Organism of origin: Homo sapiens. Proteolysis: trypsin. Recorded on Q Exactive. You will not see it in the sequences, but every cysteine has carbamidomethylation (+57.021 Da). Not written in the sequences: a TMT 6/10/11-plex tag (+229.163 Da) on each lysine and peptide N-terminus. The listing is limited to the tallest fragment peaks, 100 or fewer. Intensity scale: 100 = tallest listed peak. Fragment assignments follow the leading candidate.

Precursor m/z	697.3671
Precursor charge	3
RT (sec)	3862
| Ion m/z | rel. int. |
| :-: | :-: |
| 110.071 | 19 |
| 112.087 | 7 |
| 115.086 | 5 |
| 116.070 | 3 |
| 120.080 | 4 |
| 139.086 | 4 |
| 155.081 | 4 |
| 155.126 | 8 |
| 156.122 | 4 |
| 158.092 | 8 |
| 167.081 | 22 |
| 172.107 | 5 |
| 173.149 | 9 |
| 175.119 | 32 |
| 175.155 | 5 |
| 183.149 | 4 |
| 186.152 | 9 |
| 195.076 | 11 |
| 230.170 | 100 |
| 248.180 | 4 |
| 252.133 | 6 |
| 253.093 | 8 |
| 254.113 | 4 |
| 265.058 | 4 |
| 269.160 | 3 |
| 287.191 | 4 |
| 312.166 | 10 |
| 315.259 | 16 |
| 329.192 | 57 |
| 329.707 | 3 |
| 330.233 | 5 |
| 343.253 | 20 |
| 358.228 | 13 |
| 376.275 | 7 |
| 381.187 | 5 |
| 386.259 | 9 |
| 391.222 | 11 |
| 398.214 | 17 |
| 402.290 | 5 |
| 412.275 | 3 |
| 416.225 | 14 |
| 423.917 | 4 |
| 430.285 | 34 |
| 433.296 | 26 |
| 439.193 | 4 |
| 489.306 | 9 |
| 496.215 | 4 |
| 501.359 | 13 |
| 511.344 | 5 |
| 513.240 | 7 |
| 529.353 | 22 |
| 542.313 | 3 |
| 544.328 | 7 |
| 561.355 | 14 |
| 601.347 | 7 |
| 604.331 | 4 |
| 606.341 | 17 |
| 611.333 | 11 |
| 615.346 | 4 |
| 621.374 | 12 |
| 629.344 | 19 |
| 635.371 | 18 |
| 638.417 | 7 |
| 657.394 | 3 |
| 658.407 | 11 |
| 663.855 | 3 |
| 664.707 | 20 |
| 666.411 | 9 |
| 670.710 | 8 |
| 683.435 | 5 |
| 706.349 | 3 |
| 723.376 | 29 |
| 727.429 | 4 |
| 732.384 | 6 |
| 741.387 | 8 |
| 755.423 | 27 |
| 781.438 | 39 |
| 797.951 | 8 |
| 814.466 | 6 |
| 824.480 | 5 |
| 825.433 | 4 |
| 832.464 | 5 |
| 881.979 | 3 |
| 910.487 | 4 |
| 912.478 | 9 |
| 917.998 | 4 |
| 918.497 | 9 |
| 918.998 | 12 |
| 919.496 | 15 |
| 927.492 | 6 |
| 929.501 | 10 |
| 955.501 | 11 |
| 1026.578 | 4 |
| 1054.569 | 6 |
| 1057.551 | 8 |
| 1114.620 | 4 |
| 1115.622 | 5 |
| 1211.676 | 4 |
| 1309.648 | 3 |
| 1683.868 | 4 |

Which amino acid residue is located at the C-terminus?
Arginine (R)

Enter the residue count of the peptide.
The peptide has 14 residues.

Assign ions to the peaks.
175.119: y1 +R, 329.192: y3 +PG, 1309.648: y9, 343.253: b1 +L, 430.285: b2 +S, 529.353: b3 +V, 666.411: b4 +H, 781.438: b5 +D, 391.222: b5²⁺, 912.478: b6 +M, 635.371: b7²⁺ +K, 797.951: b10²⁺ +PLD, 158.092: y1-NH3, 312.166: y3-NH3, 398.214: y4-H3PO4, 513.240: y5-H3PO4, 723.376: y7-H3PO4, 1211.676: y9-H3PO4, 606.341: y9-H3PO4²⁺, 663.855: y10-H3PO4²⁺, 732.384: y11-H3PO4²⁺, 825.433: y13-H3PO4²⁺, 412.275: b2-H2O, 511.344: b3-H2O, 832.464: b11-H3PO4²⁺, 315.259: a1, 402.290: a2, 501.359: a3, 638.417: a4, 664.707: precursor-H3PO4³⁺, 155.081: internal PG, 253.093: internal HD, 265.058: internal S(ph)P, 439.193: internal SVHD, 489.306: internal MK, 604.331: internal DMK, 741.387: internal HDMK, 110.071: imm H, 112.087: imm R-NH3, 230.170: intact tag

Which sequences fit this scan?
LSVHDMKPLDS(ph)PGR, confident, 99%

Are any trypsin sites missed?
No, none.

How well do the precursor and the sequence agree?
A theoretical m/z of 697.3672 puts the error at -0.1 ppm.

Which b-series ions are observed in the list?
b1, b2, b3, b4, b5, b6, b7 and b10.

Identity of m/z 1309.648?
m/z 1309.648 = y9; the last 9 residues (MKPLDSPGR), charge 1+.